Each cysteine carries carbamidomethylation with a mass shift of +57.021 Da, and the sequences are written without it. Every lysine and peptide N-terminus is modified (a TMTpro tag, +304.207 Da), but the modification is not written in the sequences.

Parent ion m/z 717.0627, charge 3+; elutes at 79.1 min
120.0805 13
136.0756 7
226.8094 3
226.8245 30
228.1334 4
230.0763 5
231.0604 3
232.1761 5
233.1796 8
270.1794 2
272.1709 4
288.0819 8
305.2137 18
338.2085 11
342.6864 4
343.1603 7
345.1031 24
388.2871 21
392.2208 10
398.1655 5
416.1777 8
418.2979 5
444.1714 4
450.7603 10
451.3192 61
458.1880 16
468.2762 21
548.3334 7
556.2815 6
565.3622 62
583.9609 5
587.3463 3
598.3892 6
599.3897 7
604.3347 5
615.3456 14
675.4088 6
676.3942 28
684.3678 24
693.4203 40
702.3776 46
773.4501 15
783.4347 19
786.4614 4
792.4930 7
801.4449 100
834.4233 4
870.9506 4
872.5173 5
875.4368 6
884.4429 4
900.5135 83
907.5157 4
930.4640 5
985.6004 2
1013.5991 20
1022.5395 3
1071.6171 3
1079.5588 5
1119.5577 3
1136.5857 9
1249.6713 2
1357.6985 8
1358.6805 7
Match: YFSVVIGGDDVQNK, probability 0.99
Modified residues: only the fixed ones
Elemental formula: C85[13C]14H155N19[15N]4O29
Theoretical neutral mass: 2148.1712 Da
Precursor mass error: -2.3 ppm
Backbone bonds with an ion: 13 of 13
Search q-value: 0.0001
Observed mass: 2148.166 Da
Order not fixed by the main ion series: none
Peak assignments:
120.0805 13 immonium F
136.0756 7 immonium Y
226.8094 3 n/a
226.8245 30 n/a
228.1334 4 int VQ
230.0763 5 int GGD
231.0604 3 int DD
232.1761 5 n/a
233.1796 8 n/a
270.1794 2 int VIG
272.1709 4 n/a
288.0819 8 int GDD
305.2137 18 tag ion
338.2085 11 n/a
342.6864 4 n/a
343.1603 7 int DVQ
345.1031 24 int GGDD
388.2871 21 n/a
392.2208 10 n/a
398.1655 5 n/a
416.1777 8 n/a
418.2979 5 n/a
444.1714 4 n/a
450.7603 10 n/a
451.3192 61 y1
458.1880 16 int DDVQ
468.2762 21 b1
548.3334 7 y2-NH3
556.2815 6 n/a
565.3622 62 y2
583.9609 5 n/a
587.3463 3 a2
598.3892 6 n/a
599.3897 7 n/a
604.3347 5 n/a
615.3456 14 b2
675.4088 6 y3-H2O
676.3942 28 y3-NH3
684.3678 24 b3-H2O
693.4203 40 y3
702.3776 46 b3
773.4501 15 a4
783.4347 19 b4-H2O
786.4614 4 n/a
792.4930 7 y4
801.4449 100 b4
834.4233 4 n/a
870.9506 4 n/a
872.5173 5 a5
875.4368 6 n/a
884.4429 4 n/a
900.5135 83 b5
907.5157 4 y5
930.4640 5 n/a
985.6004 2 a6
1013.5991 20 b6
1022.5395 3 y6
1071.6171 3 n/a
1079.5588 5 y7
1119.5577 3 y8-NH3
1136.5857 9 y8
1249.6713 2 y9
1357.6985 8 b10
1358.6805 7 n/a

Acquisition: Digestion was done with trypsin. Run on Orbitrap Fusion Lumos.